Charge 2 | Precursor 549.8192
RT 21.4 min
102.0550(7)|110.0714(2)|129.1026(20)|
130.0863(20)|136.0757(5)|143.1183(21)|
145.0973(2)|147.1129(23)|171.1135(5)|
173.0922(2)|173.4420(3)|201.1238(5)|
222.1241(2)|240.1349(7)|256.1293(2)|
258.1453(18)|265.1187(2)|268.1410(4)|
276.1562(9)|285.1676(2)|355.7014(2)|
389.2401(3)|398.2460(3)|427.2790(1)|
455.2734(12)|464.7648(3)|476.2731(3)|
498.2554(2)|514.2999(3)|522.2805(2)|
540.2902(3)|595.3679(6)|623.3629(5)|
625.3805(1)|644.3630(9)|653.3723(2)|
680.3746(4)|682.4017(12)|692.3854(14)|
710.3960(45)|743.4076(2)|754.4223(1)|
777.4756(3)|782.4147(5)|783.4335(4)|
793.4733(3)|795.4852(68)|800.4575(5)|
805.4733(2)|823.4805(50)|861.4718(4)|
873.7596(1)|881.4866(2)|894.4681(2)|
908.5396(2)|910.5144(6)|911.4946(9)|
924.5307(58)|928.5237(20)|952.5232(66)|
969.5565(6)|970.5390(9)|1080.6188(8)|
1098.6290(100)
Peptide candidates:
  AVQRPASLEK (prob. 99%)
Mods: none | Molecular formula: C47H83N15O15 | Calculated monoisotopic mass: 1097.6193 Da | Mass error: +4.1 ppm | Share of listed intensity explained: 87% | Bonds covered: 8 of 9 | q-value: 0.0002
Fragment matches:
102.0550(7) immonium E|110.0714(2) n/a|129.1026(20) y1-H2O+|
130.0863(20) y1-NH3+|136.0757(5) n/a|143.1183(21) a2+|
145.0973(2) n/a|147.1129(23) y1+|171.1135(5) b2+|
173.0922(2) n/a|173.4420(3) n/a|201.1238(5) SL internal|
222.1241(2) n/a|240.1349(7) n/a|256.1293(2) PAS internal|
258.1453(18) y2-H2O+|265.1187(2) n/a|268.1410(4) n/a|
276.1562(9) y2+|285.1676(2) QR internal|355.7014(2) b7++|
389.2401(3) y3+|398.2460(3) n/a|427.2790(1) a4+|
455.2734(12) b4+|464.7648(3) y8++|476.2731(3) y4+|
498.2554(2) PASLE internal|514.2999(3) y9++|522.2805(2) n/a|
540.2902(3) n/a|595.3679(6) a6+|623.3629(5) b6+|
625.3805(1) n/a|644.3630(9) y6+|653.3723(2) n/a|
680.3746(4) n/a|682.4017(12) a7+|692.3854(14) b7-H2O+|
710.3960(45) b7+|743.4076(2) n/a|754.4223(1) n/a|
777.4756(3) n/a|782.4147(5) n/a|783.4335(4) y7-NH3+|
793.4733(3) n/a|795.4852(68) a8+|800.4575(5) y7+|
805.4733(2) b8-H2O+|823.4805(50) b8+|861.4718(4) n/a|
873.7596(1) n/a|881.4866(2) n/a|894.4681(2) n/a|
908.5396(2) n/a|910.5144(6) y8-H2O+|911.4946(9) y8-NH3+|
924.5307(58) a9+|928.5237(20) y8+|952.5232(66) b9+|
969.5565(6) n/a|970.5390(9) n/a|1080.6188(8) n/a|
1098.6290(100) prec+

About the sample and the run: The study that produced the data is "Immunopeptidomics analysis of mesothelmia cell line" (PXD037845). Sample source (organism): Homo sapiens. Protease digestion: not performed. Recorded on Orbitrap Fusion.